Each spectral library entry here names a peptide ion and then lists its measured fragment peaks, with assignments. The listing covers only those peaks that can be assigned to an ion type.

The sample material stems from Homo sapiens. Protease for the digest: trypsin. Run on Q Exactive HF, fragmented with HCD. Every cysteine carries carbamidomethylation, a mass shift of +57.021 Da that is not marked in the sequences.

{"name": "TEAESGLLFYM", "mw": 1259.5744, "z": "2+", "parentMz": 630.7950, "peaks": [[102.056,3,"imm(E)"],[104.053,16,"imm(M)"],[120.081,59,"imm(F)"],[136.076,100,"imm(Y)"],[150.059,24,"y1"],[201.087,3,"internal EA"],[203.103,3,"a2"],[231.098,8,"b2"],[258.145,4,"internal SGL"],[283.144,14,"internal FY-CO"],[311.139,3,"internal FY"],[313.121,19,"y2"],[431.175,2,"b4"],[557.217,2,"b6-H2O"],[660.322,2,"a7"],[670.303,4,"b7-H2O"],[688.319,3,"b7"],[783.386,3,"b8-H2O"]]}
Probability: 99%